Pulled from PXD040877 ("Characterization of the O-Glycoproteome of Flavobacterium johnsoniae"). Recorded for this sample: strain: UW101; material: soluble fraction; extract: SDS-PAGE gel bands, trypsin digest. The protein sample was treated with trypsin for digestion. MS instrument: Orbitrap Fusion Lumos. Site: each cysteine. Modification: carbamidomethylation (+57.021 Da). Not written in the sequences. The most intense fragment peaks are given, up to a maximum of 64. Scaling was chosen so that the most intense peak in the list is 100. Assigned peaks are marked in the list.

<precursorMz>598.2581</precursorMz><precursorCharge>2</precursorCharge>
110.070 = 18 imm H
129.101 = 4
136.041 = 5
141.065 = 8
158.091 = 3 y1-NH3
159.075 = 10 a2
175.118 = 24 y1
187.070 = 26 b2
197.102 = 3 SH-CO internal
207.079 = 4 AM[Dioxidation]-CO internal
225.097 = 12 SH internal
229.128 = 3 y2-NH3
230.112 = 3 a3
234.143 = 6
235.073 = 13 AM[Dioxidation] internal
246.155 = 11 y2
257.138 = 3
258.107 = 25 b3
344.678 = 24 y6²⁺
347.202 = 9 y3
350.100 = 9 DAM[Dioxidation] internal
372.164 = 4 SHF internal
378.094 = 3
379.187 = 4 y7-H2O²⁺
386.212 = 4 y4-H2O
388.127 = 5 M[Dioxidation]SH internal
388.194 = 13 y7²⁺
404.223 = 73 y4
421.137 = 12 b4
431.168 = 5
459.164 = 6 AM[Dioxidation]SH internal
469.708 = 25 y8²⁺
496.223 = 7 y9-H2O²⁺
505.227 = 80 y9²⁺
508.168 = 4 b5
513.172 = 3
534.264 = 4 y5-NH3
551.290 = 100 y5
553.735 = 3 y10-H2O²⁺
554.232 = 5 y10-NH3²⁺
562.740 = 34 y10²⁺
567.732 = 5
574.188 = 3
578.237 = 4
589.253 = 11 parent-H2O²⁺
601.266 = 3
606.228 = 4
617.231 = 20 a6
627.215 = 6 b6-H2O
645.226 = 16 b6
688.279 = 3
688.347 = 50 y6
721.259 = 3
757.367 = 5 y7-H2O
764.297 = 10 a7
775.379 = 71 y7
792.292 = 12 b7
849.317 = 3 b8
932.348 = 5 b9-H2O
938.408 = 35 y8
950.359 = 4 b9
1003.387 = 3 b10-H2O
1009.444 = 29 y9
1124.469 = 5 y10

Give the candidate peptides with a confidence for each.
ADAM[Dioxidation]SHFGTAR
Confidence: 0.90
Also possible: nothing close

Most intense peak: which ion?
What appears at m/z 551.290 is y5, namely the last 5 residues (FGTAR), charge 1+.

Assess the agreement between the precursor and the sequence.
A theoretical m/z of 598.2617 puts the error at -6.0 ppm.